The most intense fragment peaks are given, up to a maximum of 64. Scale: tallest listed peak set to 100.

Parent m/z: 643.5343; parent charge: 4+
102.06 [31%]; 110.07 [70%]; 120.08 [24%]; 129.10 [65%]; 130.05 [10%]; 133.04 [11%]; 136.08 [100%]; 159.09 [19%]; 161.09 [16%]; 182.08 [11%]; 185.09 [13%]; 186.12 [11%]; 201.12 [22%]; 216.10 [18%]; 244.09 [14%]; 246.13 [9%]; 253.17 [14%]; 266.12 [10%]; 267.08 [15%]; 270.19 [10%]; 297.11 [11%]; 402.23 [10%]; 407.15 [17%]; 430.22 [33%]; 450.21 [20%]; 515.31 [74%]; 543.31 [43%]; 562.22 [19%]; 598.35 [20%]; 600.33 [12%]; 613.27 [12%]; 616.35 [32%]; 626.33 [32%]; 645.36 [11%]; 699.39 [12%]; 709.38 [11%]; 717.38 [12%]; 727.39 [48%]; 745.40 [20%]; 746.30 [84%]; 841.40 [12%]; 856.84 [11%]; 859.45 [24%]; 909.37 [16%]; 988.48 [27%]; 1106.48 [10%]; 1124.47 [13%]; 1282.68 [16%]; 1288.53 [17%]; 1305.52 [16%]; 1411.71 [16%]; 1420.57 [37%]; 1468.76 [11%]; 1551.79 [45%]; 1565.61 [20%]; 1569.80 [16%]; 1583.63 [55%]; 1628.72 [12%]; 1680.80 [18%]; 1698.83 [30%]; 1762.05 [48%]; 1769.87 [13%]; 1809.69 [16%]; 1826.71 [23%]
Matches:
1. LRC(cam)LTTNEYDGHTTYPSHQYD | 99%
Molecular formula: C110H159N31O39S
Theoretical neutral mass: 2570.1132 Da
Error: -2.0 ppm
Bonds covered: 11 of 20
Protein's organism: Mus musculus
Measured neutral mass: 2570.108 Da
Peak identities: [(102.06, "E immonium"), (110.07, "H immonium"), (133.04, "C(cam) immonium"), (136.08, "Y immonium"), (185.09, "int(PS)"), (216.10, "int(TN)"), (244.09, "int(NE)"), (253.17, "b2-NH3"), (266.12, "int(HQ)"), (270.19, "b2"), (297.11, "y2"), (402.23, "a3"), (407.15, "y3-H2O"), (430.22, "b3"), (450.21, "int(PSHQ)"), (515.31, "a4"), (543.31, "b4"), (562.22, "y4"), (613.27, "int(PSHQY)"), (727.39, "b6-H2O"), (745.40, "b6"), (746.30, "y6"), (856.84, "y14++"), (859.45, "b7"), (909.37, "y7"), (988.48, "b8"), (1420.57, "y12"), (1583.63, "y13"), (1809.69, "y15-NH3"), (1826.71, "y15")]

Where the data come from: In terms of species, the sample is from Mus musculus. Conditions of this sample: extract: 80% acetonitrile supernatant, HLB solid phase extraction, reduced and alkylated peptides. The analysis was done without digesting the sample with a protease. Measurements were performed with Q Exactive as the instrument.